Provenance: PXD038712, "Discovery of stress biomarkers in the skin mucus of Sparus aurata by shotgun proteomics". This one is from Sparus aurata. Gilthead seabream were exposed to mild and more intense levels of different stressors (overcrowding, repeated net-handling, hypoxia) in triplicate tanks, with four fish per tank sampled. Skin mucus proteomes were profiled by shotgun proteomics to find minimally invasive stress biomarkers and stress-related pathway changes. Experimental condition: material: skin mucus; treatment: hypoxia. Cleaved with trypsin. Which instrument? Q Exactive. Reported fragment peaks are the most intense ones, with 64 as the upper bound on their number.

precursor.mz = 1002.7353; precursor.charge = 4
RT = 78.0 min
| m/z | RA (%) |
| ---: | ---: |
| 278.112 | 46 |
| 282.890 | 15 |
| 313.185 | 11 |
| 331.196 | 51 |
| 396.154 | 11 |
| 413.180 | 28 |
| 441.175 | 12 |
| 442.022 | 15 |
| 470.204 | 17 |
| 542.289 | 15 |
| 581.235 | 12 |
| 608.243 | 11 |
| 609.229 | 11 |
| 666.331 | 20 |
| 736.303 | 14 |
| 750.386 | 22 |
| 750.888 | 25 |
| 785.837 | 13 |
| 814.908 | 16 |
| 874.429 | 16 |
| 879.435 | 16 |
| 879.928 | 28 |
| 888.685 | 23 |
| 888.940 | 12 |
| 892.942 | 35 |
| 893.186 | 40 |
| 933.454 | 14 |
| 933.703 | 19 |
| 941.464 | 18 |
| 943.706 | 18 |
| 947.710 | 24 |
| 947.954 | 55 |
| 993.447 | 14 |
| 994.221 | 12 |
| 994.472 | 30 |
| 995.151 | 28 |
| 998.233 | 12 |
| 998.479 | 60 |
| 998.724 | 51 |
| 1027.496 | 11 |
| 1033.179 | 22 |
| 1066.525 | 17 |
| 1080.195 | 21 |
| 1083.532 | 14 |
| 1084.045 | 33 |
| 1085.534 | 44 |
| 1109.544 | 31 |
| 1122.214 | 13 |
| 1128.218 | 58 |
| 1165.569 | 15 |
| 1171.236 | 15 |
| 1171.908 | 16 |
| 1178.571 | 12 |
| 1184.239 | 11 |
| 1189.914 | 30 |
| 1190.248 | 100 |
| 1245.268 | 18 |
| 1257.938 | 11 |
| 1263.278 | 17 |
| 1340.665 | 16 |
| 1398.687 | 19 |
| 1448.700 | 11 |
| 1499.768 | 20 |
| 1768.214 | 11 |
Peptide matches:
1) GYGYGQGAGTLSTDKGESLGITHEEPAPHRPTSNPNPSK, probability 99%
Modifications: none
Precursor mass error: +1.9 ppm
Source protein: Cysteine and glycine-rich protein 1 (CSRP1, A0A671WEY6)
Position in protein: 69-107
Protein's organism: Sparus aurata
Order taken from the database: G1-Y2, G5-Q6, G7-A8, T10-L11, T13-D14, K15-L19, G20-I21, P26-R30, P31-N34, P35-N36, P37-K39
What each peak is: 278.112 is b3; 313.185 is y3-H2O; 331.196 is y3; 413.180 is a4; 441.175 is b4; 542.289 is y5; 608.243 is b6-H2O; 609.229 is b6-NH3; 736.303 is b8-H2O; 750.386 is y14++; 750.888 is y14++ 13C; 814.908 is y15++; 879.435 is y16++; 933.454 is y36++++; 933.703 is y36++++ 13C; 941.464 is y9; 947.710 is y37++++; 947.954 is y17++; 995.151 is y28+++; 998.233 is p-H2O++++; 998.479 is y18++; 1066.525 is y30+++; 1083.532 is y20++; 1085.534 is y31+++; 1128.218 is y33+++; 1189.914 is y35+++; 1190.248 is y35+++ 13C; 1263.278 is y37+++; 1340.665 is y25++; 1448.700 is y27++; 1499.768 is y14